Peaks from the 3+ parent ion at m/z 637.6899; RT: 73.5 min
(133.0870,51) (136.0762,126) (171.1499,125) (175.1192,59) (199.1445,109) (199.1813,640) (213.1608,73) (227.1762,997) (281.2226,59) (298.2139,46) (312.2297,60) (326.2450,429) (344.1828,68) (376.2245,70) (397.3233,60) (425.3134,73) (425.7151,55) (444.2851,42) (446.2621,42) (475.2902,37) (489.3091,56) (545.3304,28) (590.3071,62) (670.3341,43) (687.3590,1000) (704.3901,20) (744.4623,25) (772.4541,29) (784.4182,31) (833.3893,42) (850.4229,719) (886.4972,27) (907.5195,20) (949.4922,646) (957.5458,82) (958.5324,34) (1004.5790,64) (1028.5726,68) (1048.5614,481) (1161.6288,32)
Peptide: ILAVADSNVAANNLVEGLK, 0.99
PTMs: none
Formula: C83H143N23O28
Matched intensity: 30%
Cleavages seen: 9 of 18
Protein match: Erythrocyte membrane-associated antigen (PF3D7_0703500, Q8IC35)
Taxon: Plasmodium falciparum
Observed mass: 1910.048 Da
Order taken from the database: V4-N8, N13-L14, E16-K19
Interpreted peaks:
y4: 446.2621
y5 +V: 545.3304
y7 +NL: 772.4541
y8 +N: 886.4972
y9 +A: 957.5458
y10 +A: 1028.5726
b2 +IL: 227.1762
b3 +A: 298.2139
b8: 784.4182
a2: 199.1813
Apparently also in the isolation window: LLVVYPWTQR (2+, m/z 637.87): y1 175.1192, b3 326.2450, b4 425.3134, y4 590.3071, y5 687.3590, y6 850.4229, y7 949.4922, y8 1048.5614

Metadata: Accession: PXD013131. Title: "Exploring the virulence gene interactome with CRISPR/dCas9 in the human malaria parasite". Derived from Plasmodium falciparum 3D7. Sample details: strain: 3D7. Protein digestion was performed with trypsin. For these measurements the instrument was Q Exactive HF-X and fragmentation was done by HCD.